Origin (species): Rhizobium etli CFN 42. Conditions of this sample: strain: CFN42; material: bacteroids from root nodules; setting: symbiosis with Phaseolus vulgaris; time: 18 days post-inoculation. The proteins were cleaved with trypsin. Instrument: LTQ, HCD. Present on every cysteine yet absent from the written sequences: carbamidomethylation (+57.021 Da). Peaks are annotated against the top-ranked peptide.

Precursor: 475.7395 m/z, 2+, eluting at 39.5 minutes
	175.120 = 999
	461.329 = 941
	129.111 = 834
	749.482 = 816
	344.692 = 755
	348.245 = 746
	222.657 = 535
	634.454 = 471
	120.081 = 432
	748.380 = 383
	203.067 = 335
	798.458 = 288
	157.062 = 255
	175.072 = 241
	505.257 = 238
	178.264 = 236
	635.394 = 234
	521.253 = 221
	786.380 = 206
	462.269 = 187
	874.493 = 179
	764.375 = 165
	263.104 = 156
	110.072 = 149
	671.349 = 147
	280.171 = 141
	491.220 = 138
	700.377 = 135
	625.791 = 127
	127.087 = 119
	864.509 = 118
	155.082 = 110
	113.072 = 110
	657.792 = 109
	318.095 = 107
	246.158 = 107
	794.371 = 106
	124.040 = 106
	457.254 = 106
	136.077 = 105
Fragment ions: 175.120 is y1 | 280.171 is y4(2+) | 344.692 is y5(2+) | 263.104 is b2 | 671.349 is y5-NH3 | 786.380 is y6-NH3 | 120.081 is immonium F
Best hit: FDEDLRR
Conf.: good, 95%
Precursor mass error: +2.8 ppm; Matched intensity: 24%; Bond coverage: 3 of 6; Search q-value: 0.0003; Species: Rhizobium etli; Observed mass: 949.464 Da; Residues whose order the peaks leave open: F1-D2, D4-R6